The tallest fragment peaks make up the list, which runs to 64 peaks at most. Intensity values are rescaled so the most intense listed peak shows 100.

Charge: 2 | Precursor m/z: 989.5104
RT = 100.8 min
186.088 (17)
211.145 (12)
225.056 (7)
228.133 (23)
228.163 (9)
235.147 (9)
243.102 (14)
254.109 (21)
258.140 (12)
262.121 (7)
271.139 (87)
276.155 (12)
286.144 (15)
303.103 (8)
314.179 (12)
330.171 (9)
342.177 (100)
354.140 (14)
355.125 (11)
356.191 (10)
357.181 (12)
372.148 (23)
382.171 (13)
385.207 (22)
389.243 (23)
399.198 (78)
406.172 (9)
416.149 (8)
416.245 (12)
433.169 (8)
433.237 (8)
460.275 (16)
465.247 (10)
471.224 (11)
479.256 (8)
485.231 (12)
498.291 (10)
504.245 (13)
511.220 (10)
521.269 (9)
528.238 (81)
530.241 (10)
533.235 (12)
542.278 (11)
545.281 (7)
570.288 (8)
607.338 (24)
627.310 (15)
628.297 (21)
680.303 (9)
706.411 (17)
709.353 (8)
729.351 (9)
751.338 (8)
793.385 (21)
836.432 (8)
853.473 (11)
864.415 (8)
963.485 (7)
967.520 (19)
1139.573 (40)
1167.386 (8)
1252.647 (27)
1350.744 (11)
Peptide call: (carb)-LNAGEVVIGDGGFVFALEK, fairly confident
Formula: C90H140N22O28
Error: -7.3 ppm
Bonds covered: 14 of 18
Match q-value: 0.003
Measured neutral mass: 1977.006 Da
Order not shown by the fragments: L1-N2, G9-D10, E18-K19
Matched peaks: {"276.155": "y(2)+", "389.243": "y(3)+", "460.275": "y(4)+", "607.338": "y(5)+", "706.411": "y(6)+", "853.473": "y(7)+", "967.520": "y(9)+", "1139.573": "y(11)+", "570.288": "y(11)++", "1252.647": "y(12)+", "271.139": "b(2)+", "342.177": "b(3)+", "399.198": "b(4)+", "528.238": "b(5)+", "627.310": "b(6)+", "254.109": "b(2)-NH3+", "382.171": "b(4)-NH3+", "511.220": "b(5)-NH3+", "709.353": "b(7)-NH3+", "314.179": "a(3)+", "186.088": "internal-NA", "372.148": "internal-NAGE", "385.207": "internal-GEVV", "465.247": "internal-FVFA"}

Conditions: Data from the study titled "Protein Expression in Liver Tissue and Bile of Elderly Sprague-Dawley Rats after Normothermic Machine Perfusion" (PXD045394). Sample source (organism): Rattus norvegicus. The sample: strain: Sprague-Dawley; material: liver tissue. The peptides result from digestion with trypsin. Spectrometer: impact II.